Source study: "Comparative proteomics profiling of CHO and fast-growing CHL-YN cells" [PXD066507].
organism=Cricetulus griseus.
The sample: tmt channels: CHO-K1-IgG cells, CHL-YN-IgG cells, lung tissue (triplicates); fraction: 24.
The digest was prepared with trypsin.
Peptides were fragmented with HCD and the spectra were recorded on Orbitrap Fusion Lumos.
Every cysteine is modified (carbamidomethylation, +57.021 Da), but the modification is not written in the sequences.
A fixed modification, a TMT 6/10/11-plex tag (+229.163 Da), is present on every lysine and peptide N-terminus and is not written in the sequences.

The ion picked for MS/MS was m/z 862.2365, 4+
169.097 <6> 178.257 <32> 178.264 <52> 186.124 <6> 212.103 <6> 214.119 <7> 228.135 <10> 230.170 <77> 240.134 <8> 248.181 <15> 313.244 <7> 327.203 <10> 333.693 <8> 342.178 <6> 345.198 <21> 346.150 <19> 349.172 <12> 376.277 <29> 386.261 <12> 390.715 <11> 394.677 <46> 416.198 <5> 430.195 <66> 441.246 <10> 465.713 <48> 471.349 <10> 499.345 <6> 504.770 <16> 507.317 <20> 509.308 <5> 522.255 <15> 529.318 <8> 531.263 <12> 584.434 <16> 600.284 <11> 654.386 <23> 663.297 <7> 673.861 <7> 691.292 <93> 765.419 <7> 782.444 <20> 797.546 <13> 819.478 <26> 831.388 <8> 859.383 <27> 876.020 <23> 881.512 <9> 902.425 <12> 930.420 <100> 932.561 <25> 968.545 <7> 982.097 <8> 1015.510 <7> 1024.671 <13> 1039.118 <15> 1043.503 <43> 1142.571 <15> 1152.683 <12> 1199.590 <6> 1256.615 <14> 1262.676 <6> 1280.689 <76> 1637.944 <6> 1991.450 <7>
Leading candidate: N(deam)GECPAALVGGINVLLKPNTSVQFMK (99%)
Modified residues: deamidation on N1
Monoisotopic mass: 3444.9082 Da
Mass error: +2.5 ppm
Matched intensity: 66%
Backbone bonds with an ion: 21 of 25
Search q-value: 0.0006
Precursor neutral mass: 3444.917 Da
Residues whose order the peaks leave open: G2-E3, P5-A6, P18-T20
Matched peaks: 169.097 -> internal PA; 186.124 -> internal NV-28; 212.103 -> internal PN; 214.119 -> internal NV; 228.135 -> internal IN; 230.170 -> intact tag; 240.134 -> internal PAA; 327.203 -> internal INV; 342.178 -> internal GGIN; 345.198 -> b1; 376.277 -> y1; 471.349 -> internal LK; 507.317 -> y2; 509.308 -> internal PAALVG; 531.263 -> b3; 584.434 -> internal LLK; 654.386 -> y3; 663.297 -> a4; 691.292 -> b4; 765.419 -> y4-17; 782.444 -> y4; 819.478 -> y10^2+; 831.388 -> a6; 859.383 -> b6; 876.020 -> y11^2+; 881.512 -> y5; 902.425 -> a7; 930.420 -> b7; 932.561 -> y12^2+; 968.545 -> y6; 982.097 -> y13^2+; 1015.510 -> a8; 1039.118 -> y14^2+; 1043.503 -> b8; 1142.571 -> b9; 1152.683 -> y17^2+; 1199.590 -> b10; 1256.615 -> b11; 1262.676 -> y9-18; 1280.689 -> y9; 1637.944 -> y10